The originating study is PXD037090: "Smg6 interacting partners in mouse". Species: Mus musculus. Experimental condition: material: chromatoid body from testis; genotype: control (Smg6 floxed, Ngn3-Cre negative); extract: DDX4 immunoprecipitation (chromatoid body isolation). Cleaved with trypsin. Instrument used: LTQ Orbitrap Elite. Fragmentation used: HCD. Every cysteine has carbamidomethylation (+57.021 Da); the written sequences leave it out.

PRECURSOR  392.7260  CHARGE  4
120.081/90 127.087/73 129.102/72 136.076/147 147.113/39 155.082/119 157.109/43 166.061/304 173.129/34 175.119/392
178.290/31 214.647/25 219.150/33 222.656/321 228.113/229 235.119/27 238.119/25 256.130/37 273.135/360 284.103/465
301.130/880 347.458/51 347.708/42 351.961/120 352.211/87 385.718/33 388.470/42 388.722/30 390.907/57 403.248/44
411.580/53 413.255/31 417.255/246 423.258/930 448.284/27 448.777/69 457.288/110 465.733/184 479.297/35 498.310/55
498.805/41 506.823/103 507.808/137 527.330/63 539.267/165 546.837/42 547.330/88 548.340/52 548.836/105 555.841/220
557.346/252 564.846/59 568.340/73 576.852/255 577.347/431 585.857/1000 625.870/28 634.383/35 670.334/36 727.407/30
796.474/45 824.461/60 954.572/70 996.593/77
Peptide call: YHPGTVALREIRR
ID confidence: near certain
Chemical formula: C69H114N24O18
Share of listed intensity explained: 66%
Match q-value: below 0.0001
Species: Mus musculus
Fragment assignments: y1 (175.119), y3++ (222.656), y7++ (457.288), y8++ (506.823), y9++ (557.346), y10++ (585.857), y10+++ (390.907), y11++ (634.383), y11+++ (423.258), y12++++ (351.961), b2 (301.130), y1-H2O (157.109), y6-NH3++ (413.255), y7-H2O++ (448.284), y7-NH3++ (448.777), y8-NH3++ (498.310), y9-H2O++ (548.340), y9-NH3++ (548.836), y10-H2O++ (576.852), y10-NH3++ (577.347), y11-NH3++ (625.870), a2 (273.135), precursor-NH3++++ (388.470), int PG-CO (127.087), int PG (155.082), int HP (235.119), int PGT-H2O (238.119), int PGT (256.130), Y immonium (136.076), y12++++ 13C (352.211), precursor-NH3++++ 13C (388.722)